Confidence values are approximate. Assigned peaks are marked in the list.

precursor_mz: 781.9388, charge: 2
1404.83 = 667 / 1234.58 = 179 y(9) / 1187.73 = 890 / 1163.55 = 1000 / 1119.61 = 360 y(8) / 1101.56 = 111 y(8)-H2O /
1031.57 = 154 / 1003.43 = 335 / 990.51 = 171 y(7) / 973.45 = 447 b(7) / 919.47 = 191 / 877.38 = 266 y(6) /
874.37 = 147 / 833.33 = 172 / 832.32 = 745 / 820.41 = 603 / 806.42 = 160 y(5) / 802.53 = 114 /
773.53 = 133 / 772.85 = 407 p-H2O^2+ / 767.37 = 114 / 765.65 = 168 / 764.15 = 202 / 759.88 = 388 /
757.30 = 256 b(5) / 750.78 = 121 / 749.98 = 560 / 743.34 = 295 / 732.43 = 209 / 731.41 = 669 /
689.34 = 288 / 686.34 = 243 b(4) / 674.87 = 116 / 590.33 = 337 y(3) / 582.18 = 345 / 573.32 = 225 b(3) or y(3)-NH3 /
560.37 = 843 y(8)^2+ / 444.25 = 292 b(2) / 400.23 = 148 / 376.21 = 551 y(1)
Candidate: [TMT6plex]-VDEIATDVDK[TMT6plex]
Est. probability: 99%
Formula: C62[13C]8H117N13[15N]2O24
Calculated monoisotopic mass: 1561.8605 Da
Precursor mass error: +1.6 ppm
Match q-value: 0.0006
From protein: Aspartate carbamoyltransferase catalytic subunit (pyrB, P0A788)
Location: 271-280
Measured neutral mass: 1561.863 Da

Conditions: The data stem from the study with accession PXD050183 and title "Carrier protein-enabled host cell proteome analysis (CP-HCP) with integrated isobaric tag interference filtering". The sample was obtained from Escherichia coli. Experimental condition: strain: DH5-alpha; material: cell lysate digest; medium: LB broth. Proteins were cut into peptides with trypsin. MS/MS on Orbitrap Fusion, fragmentation by CID. MS2 resolution: low (0.5 m/z tolerance).